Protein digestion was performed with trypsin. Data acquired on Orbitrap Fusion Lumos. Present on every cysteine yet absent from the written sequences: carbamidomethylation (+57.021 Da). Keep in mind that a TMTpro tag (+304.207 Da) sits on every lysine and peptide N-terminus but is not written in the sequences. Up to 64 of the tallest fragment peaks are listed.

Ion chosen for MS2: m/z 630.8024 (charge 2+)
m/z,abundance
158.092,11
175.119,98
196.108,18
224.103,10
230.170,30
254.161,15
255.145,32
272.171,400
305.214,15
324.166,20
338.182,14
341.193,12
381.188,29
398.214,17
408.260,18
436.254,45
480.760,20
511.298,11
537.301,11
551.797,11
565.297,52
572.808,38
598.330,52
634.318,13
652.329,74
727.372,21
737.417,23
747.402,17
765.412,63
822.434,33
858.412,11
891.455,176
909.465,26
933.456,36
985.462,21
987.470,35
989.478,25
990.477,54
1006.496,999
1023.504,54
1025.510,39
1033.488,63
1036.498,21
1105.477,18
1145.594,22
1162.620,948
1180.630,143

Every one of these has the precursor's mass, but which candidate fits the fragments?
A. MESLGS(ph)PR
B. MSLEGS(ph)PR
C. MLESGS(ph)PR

MESLGS(ph)PR, choice A.

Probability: 0.99
Ions assigned: y1 at 175.119 | y2 at 272.171 | b1 at 436.254 | b2 at 565.297 | b3 at 652.329 | b4 at 765.412 | b5 at 822.434 | y1-NH3 at 158.092 | y2-H2O at 254.161 | y2-NH3 at 255.145 | y3-H3PO4 at 341.193 | y4-H3PO4 at 398.214 | y5-H3PO4 at 511.298 | y6-H3PO4 at 598.330 | y7-H3PO4 at 727.372 | b3-H2O at 634.318 | b4-H2O at 747.402 | b6-H3PO4 at 891.455 | a1 at 408.260 | a2 at 537.301 | a4 at 737.417 | tag ion at 305.214